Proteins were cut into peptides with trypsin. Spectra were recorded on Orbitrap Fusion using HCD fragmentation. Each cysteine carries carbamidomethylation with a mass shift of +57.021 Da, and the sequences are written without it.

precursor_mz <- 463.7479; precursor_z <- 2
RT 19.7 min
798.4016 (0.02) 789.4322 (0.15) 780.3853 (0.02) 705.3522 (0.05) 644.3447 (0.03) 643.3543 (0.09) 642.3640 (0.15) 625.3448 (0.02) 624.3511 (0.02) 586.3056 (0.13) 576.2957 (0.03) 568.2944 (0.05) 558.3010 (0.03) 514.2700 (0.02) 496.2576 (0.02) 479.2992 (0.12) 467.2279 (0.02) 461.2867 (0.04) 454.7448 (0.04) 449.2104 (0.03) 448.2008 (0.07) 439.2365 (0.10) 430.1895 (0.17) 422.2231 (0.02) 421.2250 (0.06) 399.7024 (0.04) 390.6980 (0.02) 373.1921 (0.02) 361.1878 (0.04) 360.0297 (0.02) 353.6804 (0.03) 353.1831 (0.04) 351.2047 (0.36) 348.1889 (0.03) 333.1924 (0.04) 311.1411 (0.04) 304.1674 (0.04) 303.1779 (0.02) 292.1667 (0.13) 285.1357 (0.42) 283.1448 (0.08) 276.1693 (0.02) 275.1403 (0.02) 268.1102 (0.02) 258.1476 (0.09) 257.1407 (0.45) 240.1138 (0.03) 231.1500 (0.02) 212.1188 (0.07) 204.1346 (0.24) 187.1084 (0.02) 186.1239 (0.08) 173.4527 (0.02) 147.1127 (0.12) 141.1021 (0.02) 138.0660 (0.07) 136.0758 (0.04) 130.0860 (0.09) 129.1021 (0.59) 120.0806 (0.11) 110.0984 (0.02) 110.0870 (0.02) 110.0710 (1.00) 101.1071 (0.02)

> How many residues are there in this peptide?
It contains 7 residues.

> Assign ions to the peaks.
imm. K at 101.1071, imm. H at 110.0710, imm. F at 120.0806, y1-18 at 129.1021, y1-17 at 130.0860, imm. Y at 136.0758, y1 at 147.1127, y2-18 at 186.1239, y2-17 at 187.1084, y2 at 204.1346, a2 at 257.1407, int KF at 276.1693, int FY-28 at 283.1448, b2 at 285.1357, int YK at 292.1667, int FY at 311.1411, y3-18 at 333.1924, y3 at 351.2047, b5-18^2 at 353.1831, b6^2 at 390.6980, b3-18 at 430.1895, int FYK at 439.2365, b3 at 448.2008, prec-18^2 at 454.7448, y4-18 at 461.2867, y4 at 479.2992, int YKFG at 496.2576, b4 at 576.2957, int FYKF at 586.3056, y5 at 642.3640, b5-18 at 705.3522, b6 at 780.3853, y6 at 789.4322

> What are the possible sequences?
HFYKFGK, firm, 99%